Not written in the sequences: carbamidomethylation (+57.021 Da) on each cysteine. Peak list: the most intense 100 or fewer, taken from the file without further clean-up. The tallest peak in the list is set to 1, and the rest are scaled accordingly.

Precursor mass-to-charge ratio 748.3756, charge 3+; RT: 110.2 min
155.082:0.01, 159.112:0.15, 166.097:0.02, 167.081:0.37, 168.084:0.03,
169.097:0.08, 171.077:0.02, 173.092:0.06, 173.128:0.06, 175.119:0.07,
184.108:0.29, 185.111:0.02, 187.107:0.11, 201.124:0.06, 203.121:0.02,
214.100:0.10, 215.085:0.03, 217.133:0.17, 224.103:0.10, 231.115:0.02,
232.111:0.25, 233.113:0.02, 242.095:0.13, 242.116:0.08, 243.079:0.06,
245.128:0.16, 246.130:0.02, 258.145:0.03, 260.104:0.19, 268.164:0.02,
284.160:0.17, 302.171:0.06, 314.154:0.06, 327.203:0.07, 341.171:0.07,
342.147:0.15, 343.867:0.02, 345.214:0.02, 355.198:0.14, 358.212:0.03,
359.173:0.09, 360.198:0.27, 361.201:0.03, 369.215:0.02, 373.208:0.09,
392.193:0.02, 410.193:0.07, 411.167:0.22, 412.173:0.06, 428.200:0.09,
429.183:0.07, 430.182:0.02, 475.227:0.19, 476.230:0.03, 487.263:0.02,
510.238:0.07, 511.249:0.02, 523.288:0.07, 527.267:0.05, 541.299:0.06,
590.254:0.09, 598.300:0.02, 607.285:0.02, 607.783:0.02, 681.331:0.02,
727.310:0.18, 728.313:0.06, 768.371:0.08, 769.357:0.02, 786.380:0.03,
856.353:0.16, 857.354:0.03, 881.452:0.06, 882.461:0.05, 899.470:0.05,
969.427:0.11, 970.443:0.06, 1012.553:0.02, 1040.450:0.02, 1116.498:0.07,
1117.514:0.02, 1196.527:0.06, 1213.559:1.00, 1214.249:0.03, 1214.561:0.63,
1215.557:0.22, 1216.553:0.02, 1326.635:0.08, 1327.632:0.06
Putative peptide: QMVSVATSLIPFLEHDDANR
Confidence in the match: very high
Chemical formula: C97H155N27O32S | Mass error: -0.1 ppm | Matched intensity: 72% | Cleavages seen: 13 of 19 | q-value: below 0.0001
Assignments:
155.082 → AT-H2O internal
159.112 → VS-CO internal
169.097 → VS-H2O internal
173.092 → AT internal
173.128 → SL-CO internal
175.119 → y(1)
187.107 → VS internal
201.124 → SL internal
203.121 → MV-CO internal
217.133 → PF-CO internal
231.115 → MV internal
232.111 → a(2)
233.113 → a(2) 13C
242.095 → b(2)-H2O
243.079 → b(2)-NH3
245.128 → PF internal
246.130 → PF internal 13C
258.145 → SVA internal
260.104 → b(2)
284.160 → TSL-H2O internal
302.171 → TSL internal
341.171 → b(3)-H2O
342.147 → b(3)-NH3
358.212 → IPF internal
359.173 → b(3)
360.198 → y(3)
361.201 → y(3) 13C
373.208 → ATSL internal
428.200 → b(4)-H2O
429.183 → b(4)-NH3
430.182 → b(4)-NH3 13C
475.227 → y(4)
476.230 → y(4) 13C
527.267 → b(5)-H2O
590.254 → y(5)
598.300 → b(6)-H2O
607.285 → y(10)++
607.783 → y(10)++ 13C
727.310 → y(6)
728.313 → y(6) 13C
786.380 → b(8)-H2O
856.353 → y(7)
857.354 → y(7) 13C
899.470 → y(16)++
969.427 → y(8)
1012.553 → b(10)-H2O
1116.498 → y(9)
1196.527 → y(10)-NH3
1213.559 → y(10)
1214.561 → y(10) 13C
1215.557 → y(10) 13C2
1216.553 → y(10) 13C3
1326.635 → y(11)
1327.632 → y(11) 13C

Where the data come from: Taxonomy: Microbacterium sp. LEw-1055. Conditions of this sample: strain: Viu22. Proteins were proteolysed with trypsin. For these measurements the instrument was Q Exactive HF.